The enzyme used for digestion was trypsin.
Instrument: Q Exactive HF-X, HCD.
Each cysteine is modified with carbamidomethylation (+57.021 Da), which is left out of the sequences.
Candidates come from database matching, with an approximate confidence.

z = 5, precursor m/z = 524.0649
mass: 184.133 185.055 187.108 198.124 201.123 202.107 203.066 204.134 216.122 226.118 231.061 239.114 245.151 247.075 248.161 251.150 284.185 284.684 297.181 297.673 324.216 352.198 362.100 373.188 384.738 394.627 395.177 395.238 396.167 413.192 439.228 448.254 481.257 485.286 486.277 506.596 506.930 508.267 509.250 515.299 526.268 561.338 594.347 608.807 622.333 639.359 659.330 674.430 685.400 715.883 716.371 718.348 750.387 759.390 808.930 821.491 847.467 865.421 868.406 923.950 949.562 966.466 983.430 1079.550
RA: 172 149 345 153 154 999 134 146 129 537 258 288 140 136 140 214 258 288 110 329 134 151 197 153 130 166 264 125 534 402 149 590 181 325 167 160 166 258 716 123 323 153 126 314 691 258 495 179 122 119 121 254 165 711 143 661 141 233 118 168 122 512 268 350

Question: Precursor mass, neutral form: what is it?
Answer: It comes to 2615.288 Da, via (m/z − 1.00728) × 5.

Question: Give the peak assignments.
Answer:
187.108: int VS
201.123: int SI
203.066: int DD-CO
231.061: int DD
239.114: int TH
247.075: int MD
248.161: y2
251.150: int HL
352.198: int ITH
362.100: int MDD
396.167: b3-NH3
413.192: b3
439.228: int SITH
506.596: y13^3
506.930: y13^3+i
508.267: b4-H2O
509.250: b4-NH3
608.807: y10^2
622.333: b5-NH3
639.359: b5
659.330: y11^2
718.348: y6
750.387: y13-H2O^2
759.390: y13^2
808.930: y14^2
865.421: y7
868.406: b7-NH3
923.950: y16^2
966.466: y8
983.430: b8-NH3
1079.550: y9

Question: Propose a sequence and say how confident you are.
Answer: QFHLIMDDVSITHLTFGHEFTK (confidence 0.99)

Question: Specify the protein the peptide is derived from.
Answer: Prohibitin (Phb1, D7FVV6), residues 159 to 180.

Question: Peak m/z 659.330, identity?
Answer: m/z 659.330 corresponds to y11^2, i.e. the last 11 residues (THLTFGHEFTK), charge 2+.

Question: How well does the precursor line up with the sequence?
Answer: Error in ppm: +1.5 (calculated m/z 524.0641).